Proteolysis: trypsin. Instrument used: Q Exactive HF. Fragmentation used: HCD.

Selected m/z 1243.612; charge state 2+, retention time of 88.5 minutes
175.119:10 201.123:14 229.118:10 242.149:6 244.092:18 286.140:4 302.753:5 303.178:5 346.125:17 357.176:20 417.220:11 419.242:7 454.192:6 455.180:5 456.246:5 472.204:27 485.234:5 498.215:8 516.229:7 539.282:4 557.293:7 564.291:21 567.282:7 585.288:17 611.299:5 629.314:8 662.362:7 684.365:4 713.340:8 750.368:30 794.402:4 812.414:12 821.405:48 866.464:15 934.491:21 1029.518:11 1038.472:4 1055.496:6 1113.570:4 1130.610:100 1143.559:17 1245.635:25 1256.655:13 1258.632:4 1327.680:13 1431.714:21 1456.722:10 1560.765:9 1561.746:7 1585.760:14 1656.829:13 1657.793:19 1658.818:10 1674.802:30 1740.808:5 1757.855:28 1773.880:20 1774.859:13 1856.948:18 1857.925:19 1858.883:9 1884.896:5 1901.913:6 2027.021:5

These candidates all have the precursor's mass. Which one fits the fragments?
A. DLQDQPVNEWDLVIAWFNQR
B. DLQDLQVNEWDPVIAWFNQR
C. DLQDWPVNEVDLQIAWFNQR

Best fit: B

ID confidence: 0.99
Fragment annotation:
  175.119 y1
  201.123 a2
  229.118 b2
  242.149 LQ internal
  244.092 QD internal
  303.178 y2
  357.176 b3
  417.220 y3
  454.192 b4-H2O
  455.180 b4-NH3
  456.246 DLQV internal
  472.204 b4
  485.234 QDLQ internal
  557.293 a5
  564.291 y4
  567.282 b5-H2O
  585.288 b5
  713.340 b6
  750.368 y5
  794.402 b7-H2O
  812.414 b7
  821.405 y6
  934.491 y7
  1038.472 b9-NH3
  1055.496 b9
  1130.610 y9
  1245.635 y10
  1431.714 y11
  1560.765 y12
  1674.802 y13
  1773.880 y14
  1884.896 y15-NH3
  1901.913 y15
Further peaks fit a co-eluting peptide: TEDIGIVTAEEALNYGFSGVMLR (2+), giving b3 346.125, y3 419.242, b5 516.229, b6 629.314, y6 662.362, y9 1029.518, y10 1143.559, y12 1327.680, b14 1456.722, y14 1585.760, y16 1757.855, y19 2027.021